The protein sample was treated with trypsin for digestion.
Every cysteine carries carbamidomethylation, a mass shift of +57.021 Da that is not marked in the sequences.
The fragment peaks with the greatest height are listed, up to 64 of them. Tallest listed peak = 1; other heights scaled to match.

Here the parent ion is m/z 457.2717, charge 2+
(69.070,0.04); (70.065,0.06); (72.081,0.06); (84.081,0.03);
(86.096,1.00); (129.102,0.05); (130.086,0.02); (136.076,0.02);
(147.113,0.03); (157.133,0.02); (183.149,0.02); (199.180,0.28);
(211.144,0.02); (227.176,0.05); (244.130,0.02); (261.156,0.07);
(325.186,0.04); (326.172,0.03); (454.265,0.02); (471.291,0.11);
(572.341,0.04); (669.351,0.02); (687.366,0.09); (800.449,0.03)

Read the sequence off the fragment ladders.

From precursor m/z 457.2717 and charge 2+, the neutral mass comes to 912.529 Da.

The y-ion series, read from the C-terminus, with a start of 19.018 (water plus a proton):
y1 147.113: +128.095 = K
y2 261.156: +114.043 = N
y4 471.291: +210.135 = tentatively L/I + P, order unknown
y5 572.341: +101.050 = T
y6 687.366: +115.025 = D
y7 800.449: +113.083 = L/I
From the last y ion up to MH+: 113.09 = L/I

Putting the steps together: LLDT[gap 210.135]NK. This is not a full sequence. I and L are not distinguished.

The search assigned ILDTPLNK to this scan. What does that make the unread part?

210.135: PL, 210.137 by calculation
The whole peptide comes to 912.528 Da, against 912.529 measured.

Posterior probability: 0.99
Ions assigned: 70.07 (imm. P) | 84.08 (imm. K-NH3) | 86.10 (imm. L/I) | 129.10 (y1-H2O) | 130.09 (y1-NH3) | 147.11 (y1) | 183.15 (internal PL-CO) | 199.18 (a2) | 211.14 (internal PL) | 227.18 (b2) | 244.13 (y2-NH3) | 261.16 (y2) | 325.19 (internal PLN) | 454.27 (y4-NH3) | 471.29 (y4) | 572.34 (y5) | 669.35 (y6-H2O) | 687.37 (y6) | 800.45 (y7)